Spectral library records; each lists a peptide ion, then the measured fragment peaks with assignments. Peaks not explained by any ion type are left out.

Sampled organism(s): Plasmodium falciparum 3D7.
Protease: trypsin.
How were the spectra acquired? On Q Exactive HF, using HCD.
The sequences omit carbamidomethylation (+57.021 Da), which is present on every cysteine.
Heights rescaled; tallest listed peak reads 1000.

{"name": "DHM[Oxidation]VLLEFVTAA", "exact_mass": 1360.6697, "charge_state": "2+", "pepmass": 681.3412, "peak_mz": [102.056, 104.053, 110.072, 120.081, 145.097, 161.092, 173.092, 173.129, 183.113, 201.124, 219.150, 243.134, 247.144, 253.093, 262.140, 277.119, 330.182, 336.131, 348.192, 360.196, 400.128, 471.204, 499.198, 548.282, 584.289, 612.282, 661.370, 725.368, 790.413, 826.410, 854.408, 937.482, 973.481, 1001.478], "intensity": [74, 65, 47, 1000, 264, 162, 375, 52, 116, 85, 69, 45, 37, 179, 73, 31, 150, 66, 35, 47, 245, 32, 362, 63, 51, 388, 57, 224, 108, 46, 513, 61, 32, 176], "ann": ["imm E", "imm M", "imm H", "imm F", "internal TA-CO", "y2", "internal TA", "internal VT-CO", "internal VT-H2O", "internal VT", "internal FV-CO", "internal LE", "internal FV", "b2", "y3", "internal EF", "internal FVT-H2O", "b3-CH4SO", "internal FVT", "internal M[Oxidation]VL", "b3", "a4", "b4", "b5-CH4SO", "a5", "b5", "b6-CH4SO", "b6", "b7-CH4SO", "a7", "b7", "b8-CH4SO", "a8", "b8"]}
Confidence: 0.99